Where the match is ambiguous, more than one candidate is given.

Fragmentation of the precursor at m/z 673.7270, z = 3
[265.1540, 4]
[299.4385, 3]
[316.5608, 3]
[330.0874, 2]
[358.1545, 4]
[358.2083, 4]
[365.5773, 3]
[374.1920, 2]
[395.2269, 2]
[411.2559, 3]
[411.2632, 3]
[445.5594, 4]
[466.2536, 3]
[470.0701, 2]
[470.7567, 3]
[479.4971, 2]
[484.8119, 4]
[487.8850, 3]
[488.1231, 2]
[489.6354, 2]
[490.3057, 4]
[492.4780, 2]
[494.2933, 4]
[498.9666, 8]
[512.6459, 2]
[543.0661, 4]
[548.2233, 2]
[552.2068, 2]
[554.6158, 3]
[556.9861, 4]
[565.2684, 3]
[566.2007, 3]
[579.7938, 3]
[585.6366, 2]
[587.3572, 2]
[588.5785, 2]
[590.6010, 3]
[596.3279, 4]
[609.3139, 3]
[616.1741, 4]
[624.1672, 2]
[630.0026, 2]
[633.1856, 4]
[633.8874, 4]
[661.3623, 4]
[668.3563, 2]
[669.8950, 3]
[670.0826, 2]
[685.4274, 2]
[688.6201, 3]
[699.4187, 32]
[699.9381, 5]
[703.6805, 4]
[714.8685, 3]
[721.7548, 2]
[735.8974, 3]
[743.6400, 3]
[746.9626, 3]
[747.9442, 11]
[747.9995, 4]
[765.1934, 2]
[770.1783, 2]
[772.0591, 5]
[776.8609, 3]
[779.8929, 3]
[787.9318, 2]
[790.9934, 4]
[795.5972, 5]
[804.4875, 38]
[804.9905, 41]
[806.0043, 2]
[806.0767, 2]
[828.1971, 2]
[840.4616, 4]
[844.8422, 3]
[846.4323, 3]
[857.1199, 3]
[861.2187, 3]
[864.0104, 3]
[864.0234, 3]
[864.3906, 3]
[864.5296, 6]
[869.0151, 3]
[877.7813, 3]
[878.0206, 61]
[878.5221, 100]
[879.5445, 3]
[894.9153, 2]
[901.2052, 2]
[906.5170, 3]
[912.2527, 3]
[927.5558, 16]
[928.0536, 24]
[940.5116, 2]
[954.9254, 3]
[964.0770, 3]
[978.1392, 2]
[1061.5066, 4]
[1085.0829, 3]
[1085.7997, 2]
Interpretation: (-17.03)-QILGQAKKHPSLIPLFVF
Probability: 90%
Other contenders: none
Calculated monoisotopic mass: 2018.1717 Da
Error: -6.2 ppm
Cleavages seen: 7 of 17
From protein: Cytochrome c oxidase subunit NDUFA4 (Ndufa4, Q62425)
Location: 4-21
Taxon: Mus musculus
Measured neutral mass: 2018.159 Da
Residues the ladder does not order: Q1-G4, Q5-H9, P10-I13
Fragment assignments: {"b16 2+ isotope": 878.5221, "b16 2+": 878.0206, "b15 2+ isotope": 804.9905, "b15 2+": 804.4875, "b13 2+": 699.4187, "b17 2+ isotope": 928.0536, "b17 2+": 927.5558, "b14 2+": 747.9442, "y2": 265.1540, "b9 2+": 494.2933, "internal PSLI": 411.2632, "b16-H2O 2+": 869.0151, "b4": 395.2269}

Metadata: The sample was taken from Mus musculus. Conditions of this sample: material: kidney; extract: endogenous peptide extract. Keep in mind that nobody digested this sample with a protease before measuring it. Instrument used: timsTOF HT.